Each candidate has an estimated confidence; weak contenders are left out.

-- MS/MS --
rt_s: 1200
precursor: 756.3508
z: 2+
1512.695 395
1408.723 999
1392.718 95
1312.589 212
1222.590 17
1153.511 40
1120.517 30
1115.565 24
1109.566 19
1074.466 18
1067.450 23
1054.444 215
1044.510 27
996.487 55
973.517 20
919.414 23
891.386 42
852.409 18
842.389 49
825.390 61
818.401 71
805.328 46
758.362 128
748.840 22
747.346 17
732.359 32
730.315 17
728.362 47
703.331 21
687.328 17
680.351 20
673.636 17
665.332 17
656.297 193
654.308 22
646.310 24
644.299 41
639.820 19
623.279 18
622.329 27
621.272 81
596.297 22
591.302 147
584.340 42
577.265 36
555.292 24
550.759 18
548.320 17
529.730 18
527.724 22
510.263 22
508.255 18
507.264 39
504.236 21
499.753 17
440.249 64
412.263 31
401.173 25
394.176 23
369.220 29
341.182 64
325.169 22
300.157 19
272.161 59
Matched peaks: 394.18 (y3 +C[Carbamidomethyl]SK), 507.26 (y4 +I), 891.39 (y7 +C[Carbamidomethyl]SH), 1054.44 (y8 +Y), 527.72 (y8 2+), 1153.51 (y9 +V), 577.27 (y9 2+), 656.30 (y11 2+ +AS), 272.16 (b3 +TVA), 341.18 (b4-H2O), 440.25 (b5-H2O), 550.76 (b10-H2O 2+), 747.35 (precursor-H2O 2+)
First choice: TVASVYC[Carbamidomethyl]SHIC[Carbamidomethyl]SK
Certainty: secure
PTMs: carbamidomethylation on C7 and carbamidomethylation on C11 | Theoretical neutral mass: 1510.6908 Da | Mass error: -2.5 ppm | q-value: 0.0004 | Protein's organism: Flavobacterium johnsoniae | Observed mass: 1510.687 Da

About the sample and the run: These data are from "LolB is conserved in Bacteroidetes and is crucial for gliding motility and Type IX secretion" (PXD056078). Source species: Flavobacterium johnsoniae. The sample was digested using trypsin. The spectra were recorded on timsTOF Pro.